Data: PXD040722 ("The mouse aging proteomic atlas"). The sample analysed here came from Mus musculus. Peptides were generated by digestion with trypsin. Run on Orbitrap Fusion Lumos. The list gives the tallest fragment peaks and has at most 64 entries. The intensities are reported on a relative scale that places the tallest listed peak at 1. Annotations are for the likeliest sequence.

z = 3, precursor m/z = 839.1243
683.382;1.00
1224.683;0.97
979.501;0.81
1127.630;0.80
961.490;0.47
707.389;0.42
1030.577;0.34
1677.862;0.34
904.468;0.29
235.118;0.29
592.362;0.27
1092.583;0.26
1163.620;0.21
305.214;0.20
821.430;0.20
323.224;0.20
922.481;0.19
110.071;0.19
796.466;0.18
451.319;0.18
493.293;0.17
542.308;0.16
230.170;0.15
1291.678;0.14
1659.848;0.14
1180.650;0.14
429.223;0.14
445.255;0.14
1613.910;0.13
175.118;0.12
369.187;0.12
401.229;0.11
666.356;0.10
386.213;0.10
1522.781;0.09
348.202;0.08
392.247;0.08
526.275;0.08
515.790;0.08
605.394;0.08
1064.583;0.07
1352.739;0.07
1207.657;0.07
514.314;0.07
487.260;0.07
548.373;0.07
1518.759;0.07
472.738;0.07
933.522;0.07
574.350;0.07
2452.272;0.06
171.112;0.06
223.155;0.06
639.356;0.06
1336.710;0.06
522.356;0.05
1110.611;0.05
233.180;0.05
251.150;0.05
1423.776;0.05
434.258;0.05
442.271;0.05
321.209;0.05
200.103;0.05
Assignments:
175.118 y1
386.213 y3
487.260 y4
683.382 y6
796.466 y7
933.522 y8
1030.577 y9
515.790 y9++
1127.630 y10
1224.683 y11
1352.739 y12
1423.776 y13
392.247 b1
493.293 b2
592.362 b3
707.389 b4
821.430 b5
922.481 b6
979.501 b7
1092.583 b8
1163.620 b9
1291.678 b10
369.187 y3-NH3
666.356 y6-NH3
1110.611 y10-NH3
1207.657 y11-NH3
574.350 b3-H2O
904.468 b6-H2O
961.490 b7-H2O
1064.583 a8
171.112 int(GL)
200.103 int(AQ)
223.155 int(HI-CO)
235.118 int(PH)
251.150 int(HI)
348.202 int(PHI)
429.223 int(PPPH)
445.255 int(PPHI)
542.308 int(PPPHI)
639.356 int(PPPHIP)
110.071 Imm-H
305.214 intact tag
Proposed sequence: (+304.21)-STVDNTGLAQPPPHIPVTPNR
Estimated probability: 99%
Molecular formula: C104[13C]7H180N30[15N]2O34
Calculated mass: 2514.3515 Da
Mass error: -0.2 ppm
Matched intensity: 80%
From protein: Tensin-3 (Tns3, Q5SSZ5)
Position in protein: 615-635
Precursor neutral mass: 2514.351 Da